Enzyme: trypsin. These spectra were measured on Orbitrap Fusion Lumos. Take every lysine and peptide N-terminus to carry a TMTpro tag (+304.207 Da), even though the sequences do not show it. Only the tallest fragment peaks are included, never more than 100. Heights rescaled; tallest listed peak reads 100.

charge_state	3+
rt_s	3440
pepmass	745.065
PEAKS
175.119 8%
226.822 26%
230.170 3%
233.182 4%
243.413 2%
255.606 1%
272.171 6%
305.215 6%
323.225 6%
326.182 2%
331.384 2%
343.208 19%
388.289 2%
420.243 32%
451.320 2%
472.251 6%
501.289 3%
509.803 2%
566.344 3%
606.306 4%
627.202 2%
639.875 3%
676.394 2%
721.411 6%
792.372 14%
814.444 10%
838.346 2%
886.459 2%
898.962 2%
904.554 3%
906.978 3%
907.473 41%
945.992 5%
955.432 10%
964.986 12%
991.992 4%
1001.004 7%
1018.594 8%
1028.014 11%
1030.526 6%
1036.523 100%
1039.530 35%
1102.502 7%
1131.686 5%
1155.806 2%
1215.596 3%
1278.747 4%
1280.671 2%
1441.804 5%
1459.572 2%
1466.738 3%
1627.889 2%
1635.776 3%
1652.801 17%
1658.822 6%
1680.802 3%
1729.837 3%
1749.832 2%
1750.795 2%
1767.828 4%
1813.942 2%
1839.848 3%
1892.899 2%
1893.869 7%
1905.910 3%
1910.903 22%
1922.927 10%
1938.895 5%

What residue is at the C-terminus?
Arginine [R].

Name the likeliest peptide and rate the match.
1. N[+0.9840]GEGEYFINKEPAR (prob. 99%)

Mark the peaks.
y1 (175.119), intact tag (305.215), y3-NH3 (326.182), y3 (343.208), b1 (420.243), y4 (472.251), y6-NH3 2+ (501.289), y6 2+ (509.803), y7 2+ (566.344), b3 (606.306), y8 2+ (639.875), internal NKE (676.394), y9 2+ (721.411), b5 (792.372), y11 2+ (814.444), y13-NH3 2+ (898.962), y5 (904.554), y13 2+ (907.473), b11 2+ (945.992), b6 (955.432), y6 (1018.594), b7 (1102.502), y7 (1131.686), b8 (1215.596), y8 (1278.747), y9 (1441.804), y11 (1627.889), y13 (1813.942)

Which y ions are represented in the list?
y1, y3, y4, y5, y6, y7, y8, y9, y11 and y13.

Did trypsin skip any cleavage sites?
Count: 1. Location: after K10.

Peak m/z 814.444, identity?
The peak at m/z 814.444 is the ion y11 2+, which here means the last 11 residues (GEYFINKEPAR), charge 2+.

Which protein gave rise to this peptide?
Chromosome partition protein Smc (smc, Q6MNS9), residues 110 to 123.